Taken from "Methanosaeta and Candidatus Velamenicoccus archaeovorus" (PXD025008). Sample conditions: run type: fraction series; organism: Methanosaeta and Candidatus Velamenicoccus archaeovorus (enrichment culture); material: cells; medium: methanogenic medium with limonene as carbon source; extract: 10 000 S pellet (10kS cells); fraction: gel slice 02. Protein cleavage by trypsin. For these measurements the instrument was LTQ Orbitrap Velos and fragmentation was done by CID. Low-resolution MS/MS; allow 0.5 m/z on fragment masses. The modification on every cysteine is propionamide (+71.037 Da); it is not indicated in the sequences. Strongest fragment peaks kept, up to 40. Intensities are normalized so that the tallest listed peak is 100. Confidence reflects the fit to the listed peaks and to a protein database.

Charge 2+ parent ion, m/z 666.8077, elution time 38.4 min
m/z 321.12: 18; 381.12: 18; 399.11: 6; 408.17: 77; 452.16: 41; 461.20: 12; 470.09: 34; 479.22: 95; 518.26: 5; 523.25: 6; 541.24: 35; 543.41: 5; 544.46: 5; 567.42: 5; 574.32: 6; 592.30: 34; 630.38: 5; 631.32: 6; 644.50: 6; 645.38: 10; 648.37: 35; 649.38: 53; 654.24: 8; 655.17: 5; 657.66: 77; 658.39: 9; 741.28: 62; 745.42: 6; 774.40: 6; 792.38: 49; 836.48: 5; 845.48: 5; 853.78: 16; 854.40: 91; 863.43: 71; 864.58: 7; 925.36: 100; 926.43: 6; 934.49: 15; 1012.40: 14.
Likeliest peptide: (pyro)-QGETAAEAIASCK
Confidence: 99%
Not ruled out: none in contention
Modified residues: cyclisation to pyroglutamate on the N-terminus | Molecular formula: C54H89N15O22S | Backbone bonds with an ion: 8 of 12 | Neutral mass: 1331.601 Da | Residues whose order the peaks leave open: Q1-E3, E7-A8, C12-K13
Ions assigned: y2+ at 321.12, b4-H2O+ at 381.12, b4+ at 399.11, y3+ at 408.17, b5-H2O+ at 452.16, y4-H2O+ at 461.20, b5+ at 470.09, y4+ at 479.22, y10++ at 518.26, b6-H2O+ at 523.25, b6+ at 541.24, y5-H2O+ at 574.32, y5+ at 592.30, y6-H2O+ at 645.38, precursor-H2O++ at 657.66, b8+ at 741.28, y7-H2O+ at 774.40, y7+ at 792.38, b9-H2O+ at 836.48, y8-H2O+ at 845.48, b9+ at 854.40, y8+ at 863.43, y8+ 13C at 864.58, b10+ at 925.36, b10+ 13C at 926.43, y9+ at 934.49, b11+ at 1012.40